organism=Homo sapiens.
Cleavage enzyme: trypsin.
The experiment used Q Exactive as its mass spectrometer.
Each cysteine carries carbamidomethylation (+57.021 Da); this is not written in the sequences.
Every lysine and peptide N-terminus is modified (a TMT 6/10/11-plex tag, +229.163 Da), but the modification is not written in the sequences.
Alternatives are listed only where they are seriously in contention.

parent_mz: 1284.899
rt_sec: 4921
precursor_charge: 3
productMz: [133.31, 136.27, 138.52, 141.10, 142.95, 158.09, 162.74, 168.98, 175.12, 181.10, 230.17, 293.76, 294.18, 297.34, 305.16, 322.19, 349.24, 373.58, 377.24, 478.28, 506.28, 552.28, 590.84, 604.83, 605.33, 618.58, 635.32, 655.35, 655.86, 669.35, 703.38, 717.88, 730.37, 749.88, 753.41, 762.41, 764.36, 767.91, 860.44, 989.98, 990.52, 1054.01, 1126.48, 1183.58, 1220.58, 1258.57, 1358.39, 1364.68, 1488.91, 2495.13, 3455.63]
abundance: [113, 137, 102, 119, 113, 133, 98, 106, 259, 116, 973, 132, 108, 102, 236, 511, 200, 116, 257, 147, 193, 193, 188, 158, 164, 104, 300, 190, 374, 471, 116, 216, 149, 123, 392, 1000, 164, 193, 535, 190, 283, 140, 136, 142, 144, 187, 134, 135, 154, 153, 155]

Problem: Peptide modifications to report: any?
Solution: Yep: phosphorylation on S17.

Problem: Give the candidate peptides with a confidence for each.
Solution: FEEESKEPVADEEEEDS(ph)DDDVEPITEFR
Match probability: 99%

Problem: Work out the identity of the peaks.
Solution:
  175.12 y1
  322.19 y2
  552.28 y4
  762.41 y6
  990.52 y8
  1220.58 y10
  377.24 b1
  506.28 b2
  635.32 b3
  764.36 b4
  604.83 b6++
  669.35 b7++
  717.88 b8++
  860.44 b11++
  1054.01 b14++
  158.09 y1-NH3
  305.16 y2-NH3
  349.24 a1
  478.28 a2
  703.38 int(EESK)
  230.17 intact tag
  605.33 b6++ isotope

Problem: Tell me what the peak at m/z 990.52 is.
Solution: m/z 990.52: y8, the last 8 residues (VEPITEFR), charge 1+.

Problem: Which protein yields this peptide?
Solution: Methylosome subunit pICln (CLNS1A, P54105), residues 86 to 113.

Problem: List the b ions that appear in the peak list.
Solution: b1, b2, b3, b4, b6, b7, b8, b11 and b14.